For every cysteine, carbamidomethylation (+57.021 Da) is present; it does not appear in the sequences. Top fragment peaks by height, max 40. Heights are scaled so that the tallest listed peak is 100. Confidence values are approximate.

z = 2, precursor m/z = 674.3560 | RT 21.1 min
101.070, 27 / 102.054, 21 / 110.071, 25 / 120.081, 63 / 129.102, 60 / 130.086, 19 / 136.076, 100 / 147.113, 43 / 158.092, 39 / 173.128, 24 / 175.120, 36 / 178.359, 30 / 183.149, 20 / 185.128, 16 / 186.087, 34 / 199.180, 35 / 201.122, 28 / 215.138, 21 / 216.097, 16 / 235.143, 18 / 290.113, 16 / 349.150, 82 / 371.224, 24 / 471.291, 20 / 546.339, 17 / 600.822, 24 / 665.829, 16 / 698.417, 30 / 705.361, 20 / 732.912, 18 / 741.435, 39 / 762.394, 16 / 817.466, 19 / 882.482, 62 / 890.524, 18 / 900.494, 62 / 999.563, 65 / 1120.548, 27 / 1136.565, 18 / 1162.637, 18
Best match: NAYVW(+15.99)VQNPLK (prob. 90%)
Elemental formula: C63H94N16O17
Monoisotopic mass: 1346.6983 Da
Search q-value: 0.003
Stretches of unproven order: N1-A2, V6-Q7, N8-L10
Fragment ions: {"136.08": "imm(Y)", "349.15": "b3", "999.56": "y8", "900.49": "y7", "129.10": "y1-H2O", "147.11": "y1", "158.09": "a2", "186.09": "b2", "698.42": "y6", "101.07": "imm(Q)", "471.29": "y4", "130.09": "y1-NH3", "1162.64": "y9"}

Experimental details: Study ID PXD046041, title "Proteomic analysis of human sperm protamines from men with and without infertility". Sample species: Homo sapiens. Sample conditions: material: sperm; extract: acid-extracted protamines, gel bands of protamine 1 and 2. The enzyme used for digestion was trypsin. Spectra from Orbitrap Fusion Lumos.